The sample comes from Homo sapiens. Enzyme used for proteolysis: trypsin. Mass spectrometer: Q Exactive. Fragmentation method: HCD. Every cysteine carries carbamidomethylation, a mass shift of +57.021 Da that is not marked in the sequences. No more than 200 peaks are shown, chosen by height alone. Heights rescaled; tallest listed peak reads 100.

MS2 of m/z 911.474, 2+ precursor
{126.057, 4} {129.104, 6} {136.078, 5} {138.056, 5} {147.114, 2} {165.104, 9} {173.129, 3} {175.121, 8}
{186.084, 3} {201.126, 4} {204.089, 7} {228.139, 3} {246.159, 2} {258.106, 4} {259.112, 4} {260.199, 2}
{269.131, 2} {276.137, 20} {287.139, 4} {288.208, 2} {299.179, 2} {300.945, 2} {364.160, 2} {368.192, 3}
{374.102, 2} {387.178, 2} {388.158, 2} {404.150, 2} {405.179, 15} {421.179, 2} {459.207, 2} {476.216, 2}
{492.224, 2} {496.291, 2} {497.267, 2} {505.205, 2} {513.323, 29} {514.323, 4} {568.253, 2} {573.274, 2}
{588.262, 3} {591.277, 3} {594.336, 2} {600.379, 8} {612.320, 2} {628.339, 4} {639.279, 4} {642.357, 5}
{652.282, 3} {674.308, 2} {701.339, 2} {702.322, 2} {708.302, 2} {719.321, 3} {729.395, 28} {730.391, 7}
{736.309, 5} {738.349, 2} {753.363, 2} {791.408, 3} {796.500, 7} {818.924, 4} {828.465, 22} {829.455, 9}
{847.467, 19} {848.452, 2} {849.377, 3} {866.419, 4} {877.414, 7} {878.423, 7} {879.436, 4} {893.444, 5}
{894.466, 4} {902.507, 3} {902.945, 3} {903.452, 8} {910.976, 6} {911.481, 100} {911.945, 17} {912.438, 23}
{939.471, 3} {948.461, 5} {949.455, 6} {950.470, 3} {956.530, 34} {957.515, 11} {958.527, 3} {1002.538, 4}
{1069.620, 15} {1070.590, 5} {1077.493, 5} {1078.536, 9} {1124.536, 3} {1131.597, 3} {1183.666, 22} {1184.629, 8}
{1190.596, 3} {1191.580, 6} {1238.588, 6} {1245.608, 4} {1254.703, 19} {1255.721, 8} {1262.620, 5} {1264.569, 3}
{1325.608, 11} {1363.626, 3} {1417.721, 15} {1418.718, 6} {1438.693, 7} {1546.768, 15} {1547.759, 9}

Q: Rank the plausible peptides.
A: FQEYANLQVSEPQIR, very strong

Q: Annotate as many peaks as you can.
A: 175.121 y_1, 288.208 y_2, 513.323 y_4, 642.357 y_5, 729.395 y_6, 828.465 y_7, 956.530 y_8, 1069.620 y_9, 1183.666 y_10, 1254.703 y_11, 1417.721 y_12, 1546.768 y_13, 276.137 b_2, 405.179 b_3, 568.253 b_4, 639.279 b_5, 866.419 b_7, 496.291 y_4-NH3, 939.471 y_8-NH3, 259.112 b_2-NH3, 387.178 b_3-H2O, 388.158 b_3-NH3, 736.309 b_6-NH3, 849.377 b_7-NH3, 902.945 p-NH3++, 421.179 internal QEY, 136.078 Y immonium, 514.323 y_4 isotope, 1418.718 y_12 isotope, 1547.759 y_13 isotope

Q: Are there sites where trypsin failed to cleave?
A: The peptide contains none.